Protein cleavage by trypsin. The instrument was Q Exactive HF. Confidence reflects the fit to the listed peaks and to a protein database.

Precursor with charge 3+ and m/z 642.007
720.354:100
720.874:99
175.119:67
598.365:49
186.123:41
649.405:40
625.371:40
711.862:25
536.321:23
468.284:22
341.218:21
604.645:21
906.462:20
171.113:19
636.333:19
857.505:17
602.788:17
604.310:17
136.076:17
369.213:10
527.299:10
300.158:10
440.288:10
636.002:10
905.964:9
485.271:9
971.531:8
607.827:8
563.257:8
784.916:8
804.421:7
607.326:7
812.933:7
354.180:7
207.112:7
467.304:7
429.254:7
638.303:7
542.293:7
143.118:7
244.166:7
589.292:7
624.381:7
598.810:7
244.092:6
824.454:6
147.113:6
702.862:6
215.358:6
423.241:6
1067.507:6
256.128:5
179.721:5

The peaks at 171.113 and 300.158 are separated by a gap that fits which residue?
Observed 129.045, residue mass 129.043, matched to glutamate (E).

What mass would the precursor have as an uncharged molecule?
Applying (m/z − 1.00728) × 3 yields 1922.999 Da.

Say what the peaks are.
ion	m/z
y1	175.119
y3	423.241
y4	536.321
y5	649.405
y7	857.505
y7(2+)	429.254
y8	971.531
y10(2+)	607.326
y14(2+)	812.933
y14(3+)	542.293
y16(2+)	905.964
y16(3+)	604.310
b2	171.113
b3	300.158
b5	485.271
b10	1067.507
b11(2+)	602.788
b12(2+)	638.303
y10-NH3(2+)	598.810
y12-NH3(2+)	711.862
y14-NH3(2+)	804.421
a2	143.118
parent-H2O(3+)	636.002
parent-NH3(3+)	636.333
int GEG	244.092
y16(3+) 13C	604.645
y10(2+) 13C	607.827

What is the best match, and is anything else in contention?
LGEGKPENQNHAIIFTR
Confidence: 0.90
Lower-ranked matches: none